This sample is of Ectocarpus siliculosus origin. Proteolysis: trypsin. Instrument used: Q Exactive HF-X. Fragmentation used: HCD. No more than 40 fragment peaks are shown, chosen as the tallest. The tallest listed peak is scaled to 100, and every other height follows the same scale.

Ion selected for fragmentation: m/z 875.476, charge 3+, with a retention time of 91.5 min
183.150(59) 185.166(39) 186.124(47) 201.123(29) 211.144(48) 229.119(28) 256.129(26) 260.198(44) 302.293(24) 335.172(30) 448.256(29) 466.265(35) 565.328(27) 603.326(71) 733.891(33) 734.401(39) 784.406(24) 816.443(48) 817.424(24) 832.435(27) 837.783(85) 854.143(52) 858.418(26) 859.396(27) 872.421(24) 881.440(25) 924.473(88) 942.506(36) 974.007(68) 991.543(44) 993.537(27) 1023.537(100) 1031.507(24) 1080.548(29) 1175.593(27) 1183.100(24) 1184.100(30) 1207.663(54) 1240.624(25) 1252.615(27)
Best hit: LPGPTIVVSELAEMM[Oxidation]EVRPAEVLK
Confidence: low, 45%
Alternatives: LPGPTIVVSELAEM[Oxidation]MEVRPAEVLK (low, 45%)
Interpreted peaks under the best match: {"y2": 260.198, "y14^2": 816.443, "y16^2": 924.473, "y17^2": 974.007, "y18^2": 1023.537, "y23^3": 837.783, "b2": 211.144, "b5": 466.265, "b22^2": 1183.100, "y15-17^2": 872.421, "y18-64^2": 991.543, "b5-18": 448.256, "a2": 183.150, "precursor-64^3": 854.143, "int GPT": 256.129}